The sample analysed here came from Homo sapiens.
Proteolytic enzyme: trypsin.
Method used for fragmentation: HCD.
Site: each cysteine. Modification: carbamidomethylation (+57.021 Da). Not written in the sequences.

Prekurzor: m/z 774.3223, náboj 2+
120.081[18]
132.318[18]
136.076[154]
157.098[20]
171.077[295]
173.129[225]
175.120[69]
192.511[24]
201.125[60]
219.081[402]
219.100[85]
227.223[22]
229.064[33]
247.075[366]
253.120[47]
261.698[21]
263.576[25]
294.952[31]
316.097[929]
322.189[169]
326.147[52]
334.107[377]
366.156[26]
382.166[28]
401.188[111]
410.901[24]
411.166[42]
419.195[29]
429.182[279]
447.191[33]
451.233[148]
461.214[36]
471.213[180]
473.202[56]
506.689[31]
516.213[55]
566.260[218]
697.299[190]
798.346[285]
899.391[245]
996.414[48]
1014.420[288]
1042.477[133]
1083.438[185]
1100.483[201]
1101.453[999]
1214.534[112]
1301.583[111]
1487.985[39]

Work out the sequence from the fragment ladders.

The precursor is at m/z 774.3223, its charge is 2+, and its neutral mass is 1546.630 Da.

y ladder (C-terminus first), start = water + proton (19.018):
y1 175.120: +156.102 = R
y2 322.189: +147.069 = F
y3 451.233: +129.044 = E
y4 566.260: +115.027 = D
y5 697.299: +131.039 = M
y6 798.346: +101.047 = T
y7 899.391: +101.045 = T
y8 1014.420: +115.029 = tentatively D
y9 1101.453: +87.033 = S
y10 1214.534: +113.081 = L/I
y11 1301.583: +87.049 = S
Beyond the last y ion, up to the whole peptide (MH+): 246.05 = a gap, perhaps D + M

b ions read from the N-terminal end; the starting point is a proton (1.007):
b2 247.075: +246.068 = a gap, perhaps D + M
b3 334.107: +87.032 = S
b4 447.191: +113.084 = L/I

These steps get as far as [246.068 Da]SLS[115.029 Da]TTMDEFR, leaving the gaps open. Leu and Ile weigh the same, so both are written L.

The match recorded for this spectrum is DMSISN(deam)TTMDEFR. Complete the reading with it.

DM weighs 246.067, for the gap of 246.068.
N(deam) weighs 115.027, for the gap of 115.029.
Total: 1546.628 Da calculated, 1546.630 Da from the precursor.

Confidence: 0.99
Assigned peaks: 120.081 [F immonium], 173.129 [internal SI-CO], 175.120 [y1+], 201.125 [internal SI], 219.081 [a2+], 229.064 [b2-H2O+], 247.075 [b2+], 316.097 [b3-H2O+], 322.189 [y2+], 334.107 [b3+], 419.195 [a4+], 429.182 [b4-H2O+], 447.191 [b4+], 451.233 [y3+], 516.213 [b5-H2O+], 566.260 [y4+], 697.299 [y5+], 798.346 [y6+], 899.391 [y7+], 996.414 [y8-H2O+], 1014.420 [y8+], 1083.438 [y9-H2O+], 1101.453 [y9+], 1214.534 [y10+], 1301.583 [y11+]